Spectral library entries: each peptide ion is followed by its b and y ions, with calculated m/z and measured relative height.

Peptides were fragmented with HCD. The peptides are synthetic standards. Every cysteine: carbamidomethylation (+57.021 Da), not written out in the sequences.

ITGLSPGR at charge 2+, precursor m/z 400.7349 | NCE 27
(175.1190,3.0) y1;
(215.1390,24.0) b2;
(272.1605,5.0) b3;
(329.1932,15.0) y3;
(344.1928,3.0) y7++;
(416.2252,22.0) y4;
(529.3093,8.0) y5;
(586.3307,100.0) y6;
(687.3784,56.0) y7

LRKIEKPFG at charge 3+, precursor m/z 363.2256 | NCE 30
(199.6473,5.0) b3++;
(223.1077,20.0) y2;
(256.1894,26.0) b4++;
(270.1924,19.0) b2;
(320.1605,100.0) y3;
(320.7107,7.0) b5++;
(384.7581,42.0) b6++;
(398.2874,91.0) b3;
(433.2845,27.0) b7++;
(448.2554,15.0) y4;
(487.7927,16.0) y8++;
(506.8188,7.0) b8++;
(511.3715,7.0) b4;
(577.2980,19.0) y5;
(640.4141,23.0) b5;
(768.5090,19.0) b6

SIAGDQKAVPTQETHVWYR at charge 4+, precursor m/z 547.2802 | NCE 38
(175.1190,31.0) y1;
(201.1234,54.0) b2;
(272.1605,5.0) b3;
(338.1823,25.0) y2;
(350.6848,1.0) b7++;
(380.6981,18.0) y5++;
(431.2219,14.0) y6++;
(439.5509,5.0) y10+++;
(444.2089,1.0) b5;
(495.7432,3.0) y7++;
(524.2616,78.0) y3;
(538.9511,2.0) y13+++;
(559.7725,12.0) y8++;
(610.2964,26.0) y9++;
(619.9796,3.0) y15+++;
(623.3300,67.0) y4;
(638.9868,2.0) y16+++;
(658.8228,100.0) y10++;
(662.6658,14.0) y17+++;
(663.3384,9.0) b13++;
(700.3624,5.0) b7;
(708.3569,15.0) y11++;
(713.8622,1.0) b14++;
(743.8755,4.0) y12++;
(760.3889,55.0) y5;
(771.3995,20.0) b8;
(807.9230,4.0) y13++;
(861.4366,50.0) y6;
(870.4680,3.0) b9;
(990.4792,43.0) y7;
(1118.5377,25.0) y8;
(1219.5854,19.0) y9;
(1316.6382,27.0) y10;
(1415.7067,2.0) y11;
(1486.7438,1.0) y12

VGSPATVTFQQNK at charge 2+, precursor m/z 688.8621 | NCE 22
(147.1128,2.0) y1;
(157.0972,3.0) b2;
(244.1292,7.0) b3;
(261.1557,3.0) y2;
(341.1819,1.0) b4;
(389.2143,4.0) y3;
(412.2191,6.0) b5;
(513.2667,5.0) b6;
(517.2729,5.0) y4;
(567.3011,100.0) y10++;
(610.8171,27.0) y11++;
(612.3351,9.0) b7;
(639.3279,4.0) y12++;
(664.3413,9.0) y5;
(713.3828,2.0) b8;
(765.3890,27.0) y6;
(864.4574,11.0) y7;
(965.5051,13.0) y8;
(988.5098,1.0) b10;
(1036.5422,4.0) y9;
(1116.5684,1.0) b11;
(1133.5950,9.0) y10;
(1277.6484,1.0) y12

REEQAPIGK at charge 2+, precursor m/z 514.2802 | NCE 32
(147.1128,53.0) y1;
(204.1343,97.0) y2;
(272.1297,5.0) b4++;
(307.6483,14.0) b5++;
(317.2183,5.0) y3;
(356.1747,11.0) b6++;
(414.2711,30.0) y4;
(415.1936,5.0) b3;
(485.3082,4.0) y5;
(543.2521,24.0) b4;
(614.2892,100.0) b5;
(711.3420,6.0) b6;
(742.4094,4.0) y7;
(824.4261,72.0) b7;
(871.4520,4.0) y8;
(881.4476,31.0) b8

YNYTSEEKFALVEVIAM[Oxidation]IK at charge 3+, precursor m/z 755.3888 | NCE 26
(147.1128,6.0) y1;
(260.1969,5.0) y2;
(278.1135,69.0) b2;
(296.1804,3.0) y5++;
(345.7146,3.0) y6++;
(407.2323,16.0) y3;
(410.2359,4.0) y7++;
(441.1768,17.0) b3;
(459.7701,12.0) y8++;
(478.2694,44.0) y4;
(516.3121,3.0) y9++;
(542.2245,11.0) b4;
(581.7562,3.0) b9++;
(591.3535,63.0) y5;
(617.2748,13.0) b10++;
(629.2566,2.0) b5;
(673.8168,19.0) b11++;
(689.4124,5.0) y12++;
(690.4219,65.0) y6;
(723.3510,17.0) b12++;
(753.9337,5.0) y13++;
(758.2991,2.0) b6;
(787.8723,31.0) b13++;
(818.4550,7.0) y14++;
(819.4645,100.0) y7;
(837.4065,12.0) b14++;
(861.9709,29.0) y15++;
(887.3417,7.0) b7;
(893.9485,2.0) b15++;
(912.4948,44.0) y16++;
(918.5328,41.0) y8;
(929.4671,3.0) b16++;
(994.0265,54.0) y17++;
(1015.4367,3.0) b8;
(1031.6169,13.0) y9;
(1051.0480,9.0) y18++;
(1102.6541,5.0) y10;
(1162.5051,3.0) b9;
(1233.5422,18.0) b10;
(1249.7224,3.0) y11;
(1346.6263,22.0) b11;
(1445.6947,5.0) b12;
(1574.7373,3.0) b13

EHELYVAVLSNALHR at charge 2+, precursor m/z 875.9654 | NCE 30
(175.1190,15.0) y1;
(267.1088,61.0) b2;
(312.1779,9.0) y2;
(396.1514,83.0) b3;
(425.2619,6.0) y3;
(496.2990,5.0) y4;
(509.2354,47.0) b4;
(610.3420,10.0) y5;
(663.8381,1.0) b12++;
(672.2988,43.0) b5;
(678.3933,2.0) y12++;
(697.3740,35.0) y6;
(742.9146,7.0) y13++;
(771.3672,34.0) b6;
(810.4581,50.0) y7;
(811.4441,19.0) y14++;
(842.4043,23.0) b7;
(909.5265,43.0) y8;
(941.4727,18.0) b8;
(980.5636,100.0) y9;
(1054.5568,8.0) b9;
(1079.6320,69.0) y10;
(1141.5887,2.0) b10;
(1242.6953,63.0) y11;
(1326.6688,3.0) b12;
(1355.7794,30.0) y12;
(1439.7529,2.0) b13;
(1484.8220,27.0) y13;
(1576.8118,2.0) b14

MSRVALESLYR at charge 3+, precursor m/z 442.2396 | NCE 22
(175.1190,9.0) y1;
(226.1368,4.0) y3++;
(269.6528,19.0) y4++;
(273.1469,13.0) b5++;
(329.6889,9.0) b6++;
(334.1741,2.0) y5++;
(338.1823,40.0) y2;
(394.2102,16.0) b7++;
(426.2347,9.0) y7++;
(451.2664,24.0) y3;
(538.2984,100.0) y4;
(545.2864,44.0) b5;
(553.8195,7.0) y9++;
(597.3355,66.0) y10++;
(658.3705,49.0) b6;
(667.3409,56.0) y5;
(780.4250,8.0) y6;
(787.4131,18.0) b7;
(874.4451,10.0) b8

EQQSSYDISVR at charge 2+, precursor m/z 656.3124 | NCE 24
(175.1190,26.0) y1;
(258.1085,32.0) b2;
(274.1874,9.0) y2;
(361.2194,100.0) y3;
(386.1670,7.0) b3;
(474.3035,34.0) y4;
(527.7618,17.0) y9++;
(589.3304,39.0) y5;
(752.3937,43.0) y6;
(839.4258,58.0) y7;
(926.4578,83.0) y8;
(1054.5164,91.0) y9

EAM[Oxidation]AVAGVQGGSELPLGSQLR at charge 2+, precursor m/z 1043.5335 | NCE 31
(175.1190,12.0) y1;
(201.0870,3.0) b2;
(288.2030,5.0) y2;
(348.1224,33.0) b3;
(416.2616,6.0) y3;
(419.1595,47.0) b4;
(503.2936,6.0) y4;
(518.2279,26.0) b5;
(560.3151,21.0) y5;
(589.2650,11.0) b6;
(646.2865,23.0) b7;
(671.3597,2.0) y13++;
(673.3992,4.0) y6;
(745.3549,11.0) b8;
(770.4519,100.0) y7;
(873.4135,2.0) b9;
(883.5359,25.0) y8;
(930.4349,2.0) b10;
(979.0122,1.0) y20++;
(1012.5786,10.0) y9;
(1099.6106,11.0) y10;
(1156.6321,18.0) y11;
(1213.6536,65.0) y12;
(1341.7122,62.0) y13;
(1440.7805,13.0) y14;
(1497.8020,58.0) y15;
(1568.8391,66.0) y16;
(1667.9075,10.0) y17;
(1738.9446,4.0) y18

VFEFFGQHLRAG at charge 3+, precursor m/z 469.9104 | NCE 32
(147.0764,2.0) y2;
(247.1441,23.0) b2;
(277.1639,10.0) y5++;
(303.1775,34.0) y3;
(341.1932,2.0) y6++;
(369.7039,31.0) y7++;
(376.1867,3.0) b3;
(416.2616,42.0) y4;
(443.2381,67.0) y8++;
(516.7723,64.0) y9++;
(553.3205,62.0) y5;
(581.2936,29.0) y10++;
(654.8278,21.0) y11++;
(681.3791,16.0) y6;
(738.4006,100.0) y7;
(885.4689,62.0) y8;
(1032.5374,29.0) y9;
(1161.5800,4.0) y10

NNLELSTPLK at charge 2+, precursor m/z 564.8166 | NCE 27
(147.1128,10.0) y1;
(229.0931,82.0) b2;
(260.1969,3.0) y2;
(342.1772,39.0) b3;
(357.2496,38.0) y3;
(450.7737,3.0) y8++;
(458.2973,14.0) y4;
(471.2198,12.0) b4;
(507.7951,2.0) y9++;
(545.3293,43.0) y5;
(584.3038,2.0) b5;
(658.4134,69.0) y6;
(787.4560,100.0) y7;
(900.5400,67.0) y8;
(1014.5830,3.0) y9

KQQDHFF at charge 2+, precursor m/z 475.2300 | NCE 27
(166.0863,20.0) y1;
(257.1608,4.0) b2;
(313.1547,38.0) y2;
(319.1562,68.0) b5++;
(392.6905,40.0) b6++;
(411.1825,3.0) y6++;
(450.2136,11.0) y3;
(500.2463,9.0) b4;
(565.2405,4.0) y4;
(637.3052,100.0) b5;
(693.2991,16.0) y5;
(784.3737,8.0) b6;
(821.3577,25.0) y6

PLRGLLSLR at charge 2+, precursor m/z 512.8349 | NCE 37
(175.1190,100.0) y1;
(211.1441,15.0) b2;
(269.1790,2.0) b5++;
(288.2030,7.0) y2;
(325.7210,4.0) b6++;
(367.2452,15.0) b3;
(369.2371,8.0) b7++;
(375.2350,10.0) y3;
(407.7665,21.0) y7++;
(424.2667,4.0) b4;
(425.7791,1.0) b8++;
(464.3085,12.0) y8++;
(488.3191,14.0) y4;
(537.3508,13.0) b5;
(601.4032,7.0) y5;
(650.4348,22.0) b6;
(658.4246,73.0) y6;
(737.4669,44.0) b7;
(814.5258,2.0) y7;
(850.5509,18.0) b8